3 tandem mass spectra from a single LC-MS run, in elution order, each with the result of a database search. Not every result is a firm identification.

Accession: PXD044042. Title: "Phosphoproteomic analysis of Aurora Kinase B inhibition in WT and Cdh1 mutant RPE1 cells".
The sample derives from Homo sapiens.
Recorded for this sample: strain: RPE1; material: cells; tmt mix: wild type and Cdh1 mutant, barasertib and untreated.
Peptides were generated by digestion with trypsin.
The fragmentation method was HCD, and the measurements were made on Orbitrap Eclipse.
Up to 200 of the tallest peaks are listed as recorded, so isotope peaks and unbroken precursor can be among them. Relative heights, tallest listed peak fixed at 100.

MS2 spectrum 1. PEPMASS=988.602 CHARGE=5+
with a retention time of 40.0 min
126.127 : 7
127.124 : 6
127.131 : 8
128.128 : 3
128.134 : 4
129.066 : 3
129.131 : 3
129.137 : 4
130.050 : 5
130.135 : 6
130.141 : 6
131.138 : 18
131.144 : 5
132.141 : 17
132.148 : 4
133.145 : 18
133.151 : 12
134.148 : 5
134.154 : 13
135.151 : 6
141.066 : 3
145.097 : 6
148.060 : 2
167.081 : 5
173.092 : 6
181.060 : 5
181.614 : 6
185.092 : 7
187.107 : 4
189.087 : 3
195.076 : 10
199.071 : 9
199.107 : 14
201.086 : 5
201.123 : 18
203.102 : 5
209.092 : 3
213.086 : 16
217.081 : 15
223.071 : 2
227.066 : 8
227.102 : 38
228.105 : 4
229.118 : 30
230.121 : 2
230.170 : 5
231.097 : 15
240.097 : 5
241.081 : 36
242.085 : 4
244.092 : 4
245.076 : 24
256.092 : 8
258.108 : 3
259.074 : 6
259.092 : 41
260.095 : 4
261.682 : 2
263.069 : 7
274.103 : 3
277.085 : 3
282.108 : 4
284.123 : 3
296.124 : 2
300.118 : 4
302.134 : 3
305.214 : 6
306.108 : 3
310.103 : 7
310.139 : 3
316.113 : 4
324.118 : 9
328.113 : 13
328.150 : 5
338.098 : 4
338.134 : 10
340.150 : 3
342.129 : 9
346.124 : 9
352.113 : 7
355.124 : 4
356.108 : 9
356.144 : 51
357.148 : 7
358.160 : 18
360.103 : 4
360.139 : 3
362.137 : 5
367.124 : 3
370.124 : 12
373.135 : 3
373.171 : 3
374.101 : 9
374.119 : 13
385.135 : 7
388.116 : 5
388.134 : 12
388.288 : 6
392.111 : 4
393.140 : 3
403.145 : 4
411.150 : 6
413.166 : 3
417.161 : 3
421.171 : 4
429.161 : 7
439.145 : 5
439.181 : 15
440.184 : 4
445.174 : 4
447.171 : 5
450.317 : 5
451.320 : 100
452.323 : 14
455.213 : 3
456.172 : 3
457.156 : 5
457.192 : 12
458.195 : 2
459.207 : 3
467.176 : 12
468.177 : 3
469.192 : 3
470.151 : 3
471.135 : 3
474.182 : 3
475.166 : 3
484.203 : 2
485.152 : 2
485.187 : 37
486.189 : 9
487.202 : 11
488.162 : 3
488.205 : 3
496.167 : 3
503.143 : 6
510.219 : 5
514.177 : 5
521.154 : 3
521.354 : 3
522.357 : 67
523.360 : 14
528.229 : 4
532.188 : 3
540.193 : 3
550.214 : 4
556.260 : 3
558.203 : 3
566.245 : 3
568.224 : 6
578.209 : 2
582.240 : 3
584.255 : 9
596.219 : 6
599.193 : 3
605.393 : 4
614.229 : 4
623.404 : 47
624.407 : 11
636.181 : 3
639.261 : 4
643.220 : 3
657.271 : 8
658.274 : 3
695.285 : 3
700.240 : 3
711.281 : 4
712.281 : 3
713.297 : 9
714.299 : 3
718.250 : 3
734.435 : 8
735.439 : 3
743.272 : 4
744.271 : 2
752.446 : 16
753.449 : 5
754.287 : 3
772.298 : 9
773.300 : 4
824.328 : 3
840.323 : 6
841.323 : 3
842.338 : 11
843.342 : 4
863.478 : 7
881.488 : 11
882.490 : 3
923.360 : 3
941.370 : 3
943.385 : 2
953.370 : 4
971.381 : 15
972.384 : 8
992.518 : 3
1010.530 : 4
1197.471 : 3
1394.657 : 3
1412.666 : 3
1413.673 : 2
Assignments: no ion series assigned
Putative peptide: no peptide assigned
Precursor neutral mass: 4937.974 Da

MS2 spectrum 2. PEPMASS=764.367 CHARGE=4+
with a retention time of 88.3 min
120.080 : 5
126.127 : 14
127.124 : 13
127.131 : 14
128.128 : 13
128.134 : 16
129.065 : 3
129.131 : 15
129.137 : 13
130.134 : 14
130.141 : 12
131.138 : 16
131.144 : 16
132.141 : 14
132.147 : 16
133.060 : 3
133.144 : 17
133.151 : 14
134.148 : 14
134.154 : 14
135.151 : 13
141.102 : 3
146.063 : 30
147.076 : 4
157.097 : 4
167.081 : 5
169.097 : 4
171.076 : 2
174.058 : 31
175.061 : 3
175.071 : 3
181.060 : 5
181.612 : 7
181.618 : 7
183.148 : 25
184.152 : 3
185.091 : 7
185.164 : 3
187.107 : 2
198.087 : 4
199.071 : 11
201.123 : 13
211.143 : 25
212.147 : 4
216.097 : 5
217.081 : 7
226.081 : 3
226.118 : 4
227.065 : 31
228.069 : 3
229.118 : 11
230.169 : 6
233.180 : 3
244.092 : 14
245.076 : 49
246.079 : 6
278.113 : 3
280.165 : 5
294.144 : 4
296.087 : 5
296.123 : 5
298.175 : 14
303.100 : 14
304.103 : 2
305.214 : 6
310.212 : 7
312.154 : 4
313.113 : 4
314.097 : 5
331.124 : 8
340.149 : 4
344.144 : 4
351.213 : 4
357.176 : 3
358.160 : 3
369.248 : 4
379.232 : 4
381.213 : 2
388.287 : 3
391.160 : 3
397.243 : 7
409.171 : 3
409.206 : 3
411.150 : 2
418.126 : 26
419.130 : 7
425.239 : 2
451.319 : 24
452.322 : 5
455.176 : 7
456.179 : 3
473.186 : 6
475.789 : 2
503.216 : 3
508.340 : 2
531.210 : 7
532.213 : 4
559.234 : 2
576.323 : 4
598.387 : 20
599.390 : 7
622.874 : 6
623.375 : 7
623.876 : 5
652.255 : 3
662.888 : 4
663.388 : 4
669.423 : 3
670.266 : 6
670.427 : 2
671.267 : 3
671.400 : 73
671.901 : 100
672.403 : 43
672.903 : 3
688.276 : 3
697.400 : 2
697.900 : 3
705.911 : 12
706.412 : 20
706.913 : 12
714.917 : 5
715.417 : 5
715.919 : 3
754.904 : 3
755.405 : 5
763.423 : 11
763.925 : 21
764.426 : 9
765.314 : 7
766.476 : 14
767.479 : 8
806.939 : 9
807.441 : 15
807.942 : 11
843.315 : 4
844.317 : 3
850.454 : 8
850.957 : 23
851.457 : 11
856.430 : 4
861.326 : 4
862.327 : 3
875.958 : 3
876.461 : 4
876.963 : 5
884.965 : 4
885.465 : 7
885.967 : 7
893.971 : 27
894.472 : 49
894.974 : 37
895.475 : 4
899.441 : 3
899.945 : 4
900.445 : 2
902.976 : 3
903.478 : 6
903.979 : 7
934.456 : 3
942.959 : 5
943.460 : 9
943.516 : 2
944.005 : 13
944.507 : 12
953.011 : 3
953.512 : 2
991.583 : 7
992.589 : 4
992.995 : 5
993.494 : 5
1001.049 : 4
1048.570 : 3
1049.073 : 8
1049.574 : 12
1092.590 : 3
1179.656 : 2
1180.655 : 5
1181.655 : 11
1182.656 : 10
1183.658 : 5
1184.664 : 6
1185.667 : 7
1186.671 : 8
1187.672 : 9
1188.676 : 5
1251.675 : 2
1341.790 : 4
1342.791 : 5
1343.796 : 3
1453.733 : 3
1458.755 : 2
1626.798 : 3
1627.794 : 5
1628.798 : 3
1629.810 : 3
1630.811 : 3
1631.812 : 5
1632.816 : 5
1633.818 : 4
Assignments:
120.080 → F immonium
126.127 → tag reporter
127.124 → tag reporter
127.131 → tag reporter
128.128 → tag reporter
128.134 → tag reporter
129.131 → tag reporter
129.137 → tag reporter
130.134 → tag reporter
130.141 → tag reporter
131.138 → tag reporter
131.144 → tag reporter
132.141 → tag reporter
132.147 → tag reporter
133.144 → tag reporter
133.151 → tag reporter
134.148 → tag reporter
134.154 → tag reporter
135.151 → tag reporter
146.063 → a1+
174.058 → b1+
175.061 → b1+ isotope
280.165 → internal SPL-H2O
298.175 → internal SPL
303.100 → b2+
304.103 → b2+ isotope
305.214 → tag ion
310.212 → internal PLV
313.113 → internal DQS-H2O
331.124 → internal DQS
340.149 → internal EDL-H2O
344.144 → internal DLD
351.213 → internal PPR
357.176 → internal LDQ
358.160 → internal EDL
397.243 → internal SPLV
418.126 → b3+
419.130 → b3+ isotope
451.319 → y1+
452.322 → y1+ isotope
473.186 → internal EDLD
503.216 → a4+
531.210 → b4+
532.213 → b4+ isotope
576.323 → internal PPRPQ
598.387 → y2+
599.390 → y2+ isotope
622.874 → y8++
623.375 → y8++ isotope
623.876 → y8++ 2nd isotope
662.888 → y9-NH3++
663.388 → y9-NH3++ isotope
669.423 → y3+
670.427 → y3+ isotope
671.400 → y9++
671.901 → y9++ isotope
672.403 → y9++ 2nd isotope
672.903 → y9++ 3rd isotope
705.911 → y10-H3PO4++
706.412 → y10-H3PO4++ isotope
706.913 → y10-H3PO4++ 2nd isotope
754.904 → y10++
755.405 → y10++ isotope
766.476 → y4+
767.479 → y4+ isotope
806.939 → y12-H3PO4++
807.441 → y12-H3PO4++ isotope
807.942 → y12-H3PO4++ 2nd isotope
843.315 → b7-H2O+
844.317 → b7-H2O+ isotope
850.454 → y13-H3PO4++
861.326 → b7+
862.327 → b7+ isotope
893.971 → y14-H3PO4++
894.472 → y14-H3PO4++ isotope
894.974 → y14-H3PO4++ 2nd isotope
895.475 → y14-H3PO4++ 3rd isotope
899.441 → y13++
899.945 → y13++ isotope
900.445 → y13++ 2nd isotope
942.959 → y14++
943.460 → y14++ isotope
991.583 → y6+
992.589 → y6+ isotope
1048.570 → y17-H3PO4++
1341.790 → y9+
1342.791 → y9+ isotope
1343.796 → y9+ 2nd isotope
Putative peptide: (ac)-MEDLDQSPLVSSSDS(ph)PPRPQPAFK(tmtpro) [60%] or (ac)-MEDLDQSPLVSSS(ph)DSPPRPQPAFK(tmtpro) [35%]
From protein: Reticulon-4 (RTN4, Q9NQC3); Precursor neutral mass: 3053.439 Da

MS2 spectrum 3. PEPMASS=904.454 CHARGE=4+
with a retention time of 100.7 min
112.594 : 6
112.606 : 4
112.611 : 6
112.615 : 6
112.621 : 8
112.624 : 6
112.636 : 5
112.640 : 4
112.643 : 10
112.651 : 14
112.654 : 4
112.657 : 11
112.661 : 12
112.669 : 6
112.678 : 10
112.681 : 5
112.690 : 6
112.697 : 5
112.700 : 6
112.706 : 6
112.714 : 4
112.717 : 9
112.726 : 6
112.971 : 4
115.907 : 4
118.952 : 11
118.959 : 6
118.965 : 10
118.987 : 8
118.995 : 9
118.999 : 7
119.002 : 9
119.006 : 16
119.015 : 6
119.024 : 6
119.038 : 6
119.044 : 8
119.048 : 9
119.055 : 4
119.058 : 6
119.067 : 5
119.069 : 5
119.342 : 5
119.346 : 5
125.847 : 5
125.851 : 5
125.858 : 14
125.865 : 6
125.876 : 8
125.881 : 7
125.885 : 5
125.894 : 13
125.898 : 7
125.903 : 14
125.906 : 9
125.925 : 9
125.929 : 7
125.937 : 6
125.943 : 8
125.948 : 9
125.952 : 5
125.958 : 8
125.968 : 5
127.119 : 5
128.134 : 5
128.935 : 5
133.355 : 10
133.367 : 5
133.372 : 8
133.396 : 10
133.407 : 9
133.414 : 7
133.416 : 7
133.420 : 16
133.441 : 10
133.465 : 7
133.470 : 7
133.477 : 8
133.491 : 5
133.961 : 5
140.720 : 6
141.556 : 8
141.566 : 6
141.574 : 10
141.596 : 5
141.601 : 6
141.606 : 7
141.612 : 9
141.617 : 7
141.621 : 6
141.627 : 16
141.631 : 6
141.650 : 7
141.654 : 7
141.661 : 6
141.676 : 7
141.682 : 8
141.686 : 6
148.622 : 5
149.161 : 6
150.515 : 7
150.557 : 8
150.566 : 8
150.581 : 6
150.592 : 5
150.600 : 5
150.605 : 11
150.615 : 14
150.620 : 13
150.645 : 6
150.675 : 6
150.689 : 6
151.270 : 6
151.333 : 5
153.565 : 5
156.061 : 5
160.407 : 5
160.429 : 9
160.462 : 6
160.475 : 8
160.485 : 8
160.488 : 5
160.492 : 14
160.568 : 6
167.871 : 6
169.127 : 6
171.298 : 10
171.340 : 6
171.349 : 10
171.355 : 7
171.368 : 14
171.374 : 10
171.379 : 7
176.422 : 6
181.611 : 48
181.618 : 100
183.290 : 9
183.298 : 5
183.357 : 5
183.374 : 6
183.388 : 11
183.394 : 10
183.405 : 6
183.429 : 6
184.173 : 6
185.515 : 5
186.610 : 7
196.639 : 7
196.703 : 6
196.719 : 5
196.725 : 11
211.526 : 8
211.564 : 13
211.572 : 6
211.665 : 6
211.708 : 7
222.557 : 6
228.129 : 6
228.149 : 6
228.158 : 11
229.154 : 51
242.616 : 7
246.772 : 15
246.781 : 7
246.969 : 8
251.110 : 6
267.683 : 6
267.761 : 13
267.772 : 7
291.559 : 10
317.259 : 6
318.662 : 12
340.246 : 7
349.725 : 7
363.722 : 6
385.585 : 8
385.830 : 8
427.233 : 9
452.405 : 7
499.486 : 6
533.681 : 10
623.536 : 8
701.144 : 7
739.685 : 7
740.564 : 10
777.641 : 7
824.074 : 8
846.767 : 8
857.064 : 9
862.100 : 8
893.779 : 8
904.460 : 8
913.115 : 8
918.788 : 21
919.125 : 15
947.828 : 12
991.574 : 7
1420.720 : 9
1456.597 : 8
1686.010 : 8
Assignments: no ion series assigned
Putative peptide: not identified
Precursor neutral mass: 3613.787 Da